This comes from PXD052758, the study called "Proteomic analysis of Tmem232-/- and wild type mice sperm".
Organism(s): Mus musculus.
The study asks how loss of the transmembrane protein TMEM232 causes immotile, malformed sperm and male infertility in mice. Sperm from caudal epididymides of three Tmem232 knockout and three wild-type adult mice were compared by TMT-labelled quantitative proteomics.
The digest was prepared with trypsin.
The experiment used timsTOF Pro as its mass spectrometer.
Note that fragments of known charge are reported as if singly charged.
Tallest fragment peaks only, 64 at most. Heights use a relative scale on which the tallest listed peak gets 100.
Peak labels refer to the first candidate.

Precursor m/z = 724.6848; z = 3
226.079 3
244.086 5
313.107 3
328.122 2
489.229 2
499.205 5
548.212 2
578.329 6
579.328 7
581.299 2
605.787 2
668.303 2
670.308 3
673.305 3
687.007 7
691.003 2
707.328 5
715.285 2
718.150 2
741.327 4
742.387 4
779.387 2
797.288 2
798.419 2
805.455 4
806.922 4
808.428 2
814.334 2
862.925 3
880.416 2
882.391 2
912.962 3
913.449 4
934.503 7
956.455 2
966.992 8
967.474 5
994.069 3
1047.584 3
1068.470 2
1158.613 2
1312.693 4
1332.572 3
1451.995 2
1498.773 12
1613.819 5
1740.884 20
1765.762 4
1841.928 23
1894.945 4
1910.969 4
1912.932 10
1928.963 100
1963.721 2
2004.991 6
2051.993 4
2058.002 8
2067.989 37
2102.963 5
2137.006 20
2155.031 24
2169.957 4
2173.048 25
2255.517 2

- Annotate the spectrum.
  578.329 y5 | 805.455 y7 | 934.503 y8 | 1047.584 y9 | 1312.693 y11 | 1498.773 y12 | 806.922 y13++ | 1740.884 y14 | 1841.928 y15 | 1928.963 y16 | 2058.002 y17 | 499.205 b8++ | 741.327 b12++ | 1765.762 b15 | 1158.613 y10-NH3 | 579.328 y10-H2O++ | 912.962 y15-NH3++ | 1910.969 y16-H2O | 956.455 y16-NH3++ | 226.079 b2-H2O

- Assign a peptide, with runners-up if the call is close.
  #1 NESTQNWHQLENIGNFIK: 0.99

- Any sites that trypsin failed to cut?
  Missed cleavages: none.

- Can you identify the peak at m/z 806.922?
  The peak at m/z 806.922 is the ion y13++, which here means the last 13 residues (NWHQLENIGNFIK), charge 2+.

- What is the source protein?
  Calponin-1 (Cnn1, Q08091), residues 76 to 93.